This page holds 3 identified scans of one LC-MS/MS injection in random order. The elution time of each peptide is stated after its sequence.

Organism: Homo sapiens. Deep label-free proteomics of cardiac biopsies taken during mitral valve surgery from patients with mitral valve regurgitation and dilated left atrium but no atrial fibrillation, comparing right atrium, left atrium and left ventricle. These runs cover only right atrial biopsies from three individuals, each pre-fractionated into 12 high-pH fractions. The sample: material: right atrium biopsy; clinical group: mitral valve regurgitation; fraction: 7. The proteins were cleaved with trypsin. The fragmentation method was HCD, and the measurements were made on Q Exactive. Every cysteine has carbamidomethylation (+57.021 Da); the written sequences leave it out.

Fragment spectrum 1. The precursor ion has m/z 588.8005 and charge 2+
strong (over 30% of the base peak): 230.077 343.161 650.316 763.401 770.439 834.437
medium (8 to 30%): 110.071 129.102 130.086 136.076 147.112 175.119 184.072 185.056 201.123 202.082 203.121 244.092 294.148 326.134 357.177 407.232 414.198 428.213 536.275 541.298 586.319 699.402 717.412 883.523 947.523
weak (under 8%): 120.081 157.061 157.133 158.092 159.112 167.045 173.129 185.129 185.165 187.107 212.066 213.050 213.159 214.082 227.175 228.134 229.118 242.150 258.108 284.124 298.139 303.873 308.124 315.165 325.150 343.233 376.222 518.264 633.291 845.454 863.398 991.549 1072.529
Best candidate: NDIAINELM[+15.9949]K
Conf.: 99%
Annotated peaks: 129.102: y1-H2O; 130.086: y1-NH3; 147.112: y1; 157.133: internal IA-CO; 185.129: internal IA; 201.123: internal DI-CO; 202.082: a2; 212.066: b2-H2O; 213.050: b2-NH3; 228.134: internal IN; 229.118: internal DI; 230.077: b2; 244.092: internal NE; 294.148: y2; 315.165: a3; 325.150: b3-H2O; 326.134: b3-NH3; 343.161: b3; 343.233: y3-CH4SO; 357.177: internal INE; 407.232: y3; 414.198: b4; 428.213: internal AINE; 518.264: y4-H2O; 536.275: y4; 586.319: y5-CH4SO; 633.291: y5-NH3; 650.316: y5; 699.402: y6-CH4SO; 763.401: y6; 770.439: y7-CH4SO; 834.437: y7; 883.523: y8-CH4SO; 947.523: y8
RT: 28.2 min

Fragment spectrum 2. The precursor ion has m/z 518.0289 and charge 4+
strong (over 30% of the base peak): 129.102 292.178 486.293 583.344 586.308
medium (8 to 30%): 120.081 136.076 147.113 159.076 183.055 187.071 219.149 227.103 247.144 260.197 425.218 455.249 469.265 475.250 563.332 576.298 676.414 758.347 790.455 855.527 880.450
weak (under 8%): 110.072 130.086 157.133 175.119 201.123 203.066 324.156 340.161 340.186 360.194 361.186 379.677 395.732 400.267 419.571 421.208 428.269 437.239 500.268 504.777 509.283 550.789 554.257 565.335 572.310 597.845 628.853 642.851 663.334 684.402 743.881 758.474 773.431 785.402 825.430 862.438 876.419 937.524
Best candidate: YKEEIKHATAISDPPELK
Conf.: 99%
Annotated peaks: 110.072: immonium H; 129.102: y1-H2O; 130.086: y1-NH3; 136.076: immonium Y; 147.113: y1; 201.123: internal IS; 203.066: internal SD; 227.103: internal PE; 260.197: y2; 292.178: y5++; 324.156: internal PPE; 340.186: internal PEL; 421.208: b3; 437.239: internal PPEL; 469.265: y4-NH3; 486.293: y4; 500.268: b8++; 550.789: b9++; 565.335: y5-H2O; 583.344: y5; 586.308: b10++; 642.851: b11++; 663.334: b5; 743.881: b13++; 785.402: y7
Looks chimeric with: VFNLYPRK, charge 2, m/z 518.80; its peaks: 247.144: b2; 361.186: b3; 400.267: y3; 563.332: y4; 676.414: y5; 790.455: y6; 937.524: y7
RT: 24.1 min

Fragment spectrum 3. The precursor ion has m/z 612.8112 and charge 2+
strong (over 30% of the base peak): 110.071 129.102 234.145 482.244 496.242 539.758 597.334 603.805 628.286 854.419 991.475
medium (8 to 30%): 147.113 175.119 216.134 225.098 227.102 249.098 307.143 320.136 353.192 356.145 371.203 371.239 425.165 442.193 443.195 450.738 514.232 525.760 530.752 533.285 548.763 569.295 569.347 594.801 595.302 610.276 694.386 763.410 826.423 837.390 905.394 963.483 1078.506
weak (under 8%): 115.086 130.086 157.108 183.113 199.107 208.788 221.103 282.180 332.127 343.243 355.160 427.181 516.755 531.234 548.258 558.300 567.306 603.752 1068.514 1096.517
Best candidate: RTLPEPCHSK
Conf.: 99%
Annotated peaks: 110.071: immonium H; 129.102: y1-H2O; 130.086: y1-NH3; 147.113: y1; 199.107: internal PE-CO; 216.134: y2-H2O; 225.098: internal HS; 227.102: internal PE; 234.145: y2; 343.243: a3; 353.192: y3-H2O; 371.203: y3; 371.239: b3; 496.242: b8++; 525.760: y9-H2O++; 530.752: b9-H2O++; 531.234: y4; 539.758: b9++; 597.334: b5; 603.805: precursor-H2O++; 610.276: y5-H2O; 628.286: y5; 694.386: b6; 826.423: a7; 837.390: b7-NH3; 854.419: b7; 963.483: a8; 991.475: b8; 1068.514: y9; 1078.506: b9
RT: 8.5 min